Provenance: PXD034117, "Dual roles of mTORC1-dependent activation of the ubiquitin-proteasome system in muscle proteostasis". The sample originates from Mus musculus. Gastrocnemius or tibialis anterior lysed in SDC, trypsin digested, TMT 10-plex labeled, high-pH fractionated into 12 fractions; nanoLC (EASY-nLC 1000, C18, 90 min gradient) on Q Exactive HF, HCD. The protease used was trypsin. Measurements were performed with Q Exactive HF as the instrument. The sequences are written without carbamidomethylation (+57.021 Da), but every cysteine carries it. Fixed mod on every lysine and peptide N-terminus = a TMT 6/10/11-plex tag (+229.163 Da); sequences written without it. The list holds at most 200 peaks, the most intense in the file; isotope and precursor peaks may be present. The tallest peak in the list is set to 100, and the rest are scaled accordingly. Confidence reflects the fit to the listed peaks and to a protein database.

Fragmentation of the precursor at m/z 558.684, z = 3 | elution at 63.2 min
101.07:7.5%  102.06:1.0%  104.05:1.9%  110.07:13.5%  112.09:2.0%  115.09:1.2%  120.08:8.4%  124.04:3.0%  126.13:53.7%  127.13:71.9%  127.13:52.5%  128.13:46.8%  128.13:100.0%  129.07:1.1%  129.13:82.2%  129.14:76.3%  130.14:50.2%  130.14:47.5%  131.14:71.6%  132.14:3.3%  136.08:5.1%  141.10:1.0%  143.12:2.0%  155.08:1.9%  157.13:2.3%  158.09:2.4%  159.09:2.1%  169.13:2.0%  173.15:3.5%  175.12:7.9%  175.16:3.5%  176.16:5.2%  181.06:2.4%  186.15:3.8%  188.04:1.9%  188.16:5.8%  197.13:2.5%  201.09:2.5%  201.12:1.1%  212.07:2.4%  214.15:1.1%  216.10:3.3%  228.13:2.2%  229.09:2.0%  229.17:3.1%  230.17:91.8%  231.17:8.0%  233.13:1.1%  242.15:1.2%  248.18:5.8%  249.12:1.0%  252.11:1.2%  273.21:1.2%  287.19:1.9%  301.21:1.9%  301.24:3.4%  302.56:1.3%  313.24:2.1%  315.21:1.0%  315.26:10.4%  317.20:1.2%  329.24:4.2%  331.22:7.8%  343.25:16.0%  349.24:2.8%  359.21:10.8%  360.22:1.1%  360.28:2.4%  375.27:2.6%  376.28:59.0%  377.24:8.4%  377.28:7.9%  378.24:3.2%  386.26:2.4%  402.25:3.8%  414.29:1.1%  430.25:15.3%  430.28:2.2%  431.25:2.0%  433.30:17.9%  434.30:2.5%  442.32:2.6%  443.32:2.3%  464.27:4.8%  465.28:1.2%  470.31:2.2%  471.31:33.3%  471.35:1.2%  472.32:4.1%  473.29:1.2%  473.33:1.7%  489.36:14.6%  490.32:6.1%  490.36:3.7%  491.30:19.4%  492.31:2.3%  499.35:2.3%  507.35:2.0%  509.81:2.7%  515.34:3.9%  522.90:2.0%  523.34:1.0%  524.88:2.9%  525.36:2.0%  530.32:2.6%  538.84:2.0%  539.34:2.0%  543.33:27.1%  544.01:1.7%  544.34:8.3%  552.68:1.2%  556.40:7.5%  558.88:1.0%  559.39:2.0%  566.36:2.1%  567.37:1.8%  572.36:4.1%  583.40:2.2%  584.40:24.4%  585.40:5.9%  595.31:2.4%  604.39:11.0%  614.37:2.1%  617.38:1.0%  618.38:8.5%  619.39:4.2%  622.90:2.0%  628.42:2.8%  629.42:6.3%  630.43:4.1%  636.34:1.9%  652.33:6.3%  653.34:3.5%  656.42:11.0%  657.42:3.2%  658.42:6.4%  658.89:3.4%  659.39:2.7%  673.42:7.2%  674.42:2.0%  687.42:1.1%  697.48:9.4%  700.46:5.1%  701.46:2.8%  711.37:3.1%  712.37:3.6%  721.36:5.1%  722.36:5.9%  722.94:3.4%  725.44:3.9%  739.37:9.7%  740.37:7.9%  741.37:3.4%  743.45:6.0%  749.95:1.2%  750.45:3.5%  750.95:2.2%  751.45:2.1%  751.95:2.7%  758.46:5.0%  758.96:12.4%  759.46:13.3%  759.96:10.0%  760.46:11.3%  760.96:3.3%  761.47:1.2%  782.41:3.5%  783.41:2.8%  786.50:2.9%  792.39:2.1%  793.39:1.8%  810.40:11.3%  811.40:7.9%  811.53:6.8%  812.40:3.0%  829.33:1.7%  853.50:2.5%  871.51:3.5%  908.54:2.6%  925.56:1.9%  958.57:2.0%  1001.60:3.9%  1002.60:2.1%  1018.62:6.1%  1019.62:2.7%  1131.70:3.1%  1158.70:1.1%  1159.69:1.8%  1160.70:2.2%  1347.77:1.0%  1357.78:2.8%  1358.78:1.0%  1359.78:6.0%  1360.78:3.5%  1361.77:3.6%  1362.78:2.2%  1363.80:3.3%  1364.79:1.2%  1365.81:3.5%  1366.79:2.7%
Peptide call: EALISQLTRGK, almost certain, 99%
Mods: only the fixed ones | Theoretical neutral mass: 1673.0241 Da | Bonds covered: 8 of 10 | Order not fixed by the main ion series: L7-R9
Peak annotations: 101.07 = imm(Q), 102.06 = imm(E), 112.09 = imm(R-NH3), 126.13 = reporter ion, 127.13 = reporter ion, 127.13 = reporter ion, 128.13 = reporter ion, 128.13 = reporter ion, 129.13 = reporter ion, 129.14 = reporter ion, 130.14 = reporter ion, 130.14 = reporter ion, 131.14 = reporter ion, 132.14 = reporter ion M+1, 230.17 = intact tag, 231.17 = intact tag M+1, 331.22 = a_1, 359.21 = b_1, 360.22 = b_1 M+1, 376.28 = y_1, 377.28 = y_1 M+1, 402.25 = a_2, 430.25 = b_2, 431.25 = b_2 M+1, 433.30 = y_2, 434.30 = y_2 M+1, 509.81 = y_7(2+), 515.34 = a_3, 543.33 = b_3, 544.34 = b_3 M+1, 552.68 = prec-H2O(3+), 566.36 = y_8(2+), 622.90 = y_9(2+), 628.42 = a_4, 656.42 = b_4, 657.42 = b_4 M+1, 658.42 = y_10(2+), 673.42 = y_4-NH3, 674.42 = y_4-NH3 M+1, 725.44 = b_5-H2O, 743.45 = b_5, 786.50 = y_5-NH3, 853.50 = b_6-H2O, 871.51 = b_6, 1001.60 = y_7-NH3, 1002.60 = y_7-NH3 M+1, 1018.62 = y_7, 1019.62 = y_7 M+1, 1131.70 = y_8
Further peaks fit a co-eluting peptide: IQLINNM(ox)LDK (3+), giving 471.31 = b_2, 491.30 = y_2, 584.40 = b_3, 604.39 = y_3, 697.48 = b_4, 811.53 = b_5, 925.56 = b_6